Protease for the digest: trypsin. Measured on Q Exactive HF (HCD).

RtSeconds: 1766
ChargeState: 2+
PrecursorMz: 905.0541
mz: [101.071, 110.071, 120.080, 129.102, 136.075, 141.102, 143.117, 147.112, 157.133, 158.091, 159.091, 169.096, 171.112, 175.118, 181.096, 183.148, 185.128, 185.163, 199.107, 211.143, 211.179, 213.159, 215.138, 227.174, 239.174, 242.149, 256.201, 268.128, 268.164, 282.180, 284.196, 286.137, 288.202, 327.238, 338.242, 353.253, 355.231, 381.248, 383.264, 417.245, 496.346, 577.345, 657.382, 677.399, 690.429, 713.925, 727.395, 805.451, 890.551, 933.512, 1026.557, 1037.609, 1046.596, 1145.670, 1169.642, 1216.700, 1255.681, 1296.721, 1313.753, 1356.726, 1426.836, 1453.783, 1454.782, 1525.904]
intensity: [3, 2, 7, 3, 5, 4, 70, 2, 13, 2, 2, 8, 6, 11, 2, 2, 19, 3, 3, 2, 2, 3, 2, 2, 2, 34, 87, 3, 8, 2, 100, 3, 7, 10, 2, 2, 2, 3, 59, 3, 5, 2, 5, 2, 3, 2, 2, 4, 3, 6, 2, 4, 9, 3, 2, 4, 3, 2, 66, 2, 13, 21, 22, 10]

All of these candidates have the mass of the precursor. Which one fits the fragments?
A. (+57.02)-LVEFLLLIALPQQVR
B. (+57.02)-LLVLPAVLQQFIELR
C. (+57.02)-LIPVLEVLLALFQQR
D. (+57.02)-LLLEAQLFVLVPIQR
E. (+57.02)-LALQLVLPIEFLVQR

Selected: B, (+57.02)-LLVLPAVLQQFIELR.

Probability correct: 0.90
Assignments: 175.118: y1 | 288.202: y2 | 417.245: y3 | 677.399: y5 | 805.451: y6 | 933.512: y7 | 1046.596: y8 | 1145.670: y9 | 1216.700: y10 | 1313.753: y11 | 657.382: y11(2+) | 1426.836: y12 | 713.925: y12(2+) | 1525.904: y13 | 171.112: b1 | 284.196: b2 | 383.264: b3 | 496.346: b4 | 158.091: y1-NH3 | 1296.721: y11-NH3 | 143.117: a1 | 256.201: a2 | 141.102: internal PA-CO | 169.096: internal PA | 183.148: internal LP-CO | 185.163: internal LV-CO | 211.143: internal LP | 213.159: internal LV | 242.149: internal LQ | 268.164: internal PAV | 282.180: internal LPA | 381.248: internal VLPA | 101.071: immonium Q | 120.080: immonium F